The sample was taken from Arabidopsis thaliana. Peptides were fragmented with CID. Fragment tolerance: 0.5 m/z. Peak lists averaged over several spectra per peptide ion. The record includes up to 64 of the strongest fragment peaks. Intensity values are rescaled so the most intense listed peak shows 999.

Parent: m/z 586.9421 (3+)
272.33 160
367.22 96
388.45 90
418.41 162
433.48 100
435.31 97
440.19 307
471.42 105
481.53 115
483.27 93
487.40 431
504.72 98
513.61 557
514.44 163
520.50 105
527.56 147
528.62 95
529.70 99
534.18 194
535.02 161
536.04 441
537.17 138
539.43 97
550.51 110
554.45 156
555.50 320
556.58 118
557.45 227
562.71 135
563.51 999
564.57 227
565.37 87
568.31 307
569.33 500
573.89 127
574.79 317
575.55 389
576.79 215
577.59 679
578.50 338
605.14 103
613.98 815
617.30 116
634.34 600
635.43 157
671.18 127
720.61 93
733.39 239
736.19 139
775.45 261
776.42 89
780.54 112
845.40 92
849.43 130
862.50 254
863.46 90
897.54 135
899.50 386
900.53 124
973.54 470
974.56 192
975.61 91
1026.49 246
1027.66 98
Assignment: (+304.21)-M(+15.99)GDSSVEVTDENR
Probability: 0.90
Could also be: nothing close
Mods: an iTRAQ 8-plex tag on the N-terminus and oxidation on M1
Chemical formula: C62[13C]7H115N20[15N]O30S
Monoisotopic mass: 1757.8045 Da
Intensity explained: 37%
Bond coverage: 8 of 12
Order not shown by the fragments: M1-D3, N12-R13
What each peak is: 367.22 is y6^2; 418.41 is y3; 440.19 is b6-H2O^2; 481.53 is y8^2; 513.61 is b7^2; 563.51 is b8^2; 568.31 is y10^2; 613.98 is b9^2; 634.34 is y5; 635.43 is y5 13C; 733.39 is y6; 736.19 is b11^2; 862.50 is y7; 863.46 is y7 13C; 897.54 is b6; 1026.49 is b7; 1027.66 is b7 13C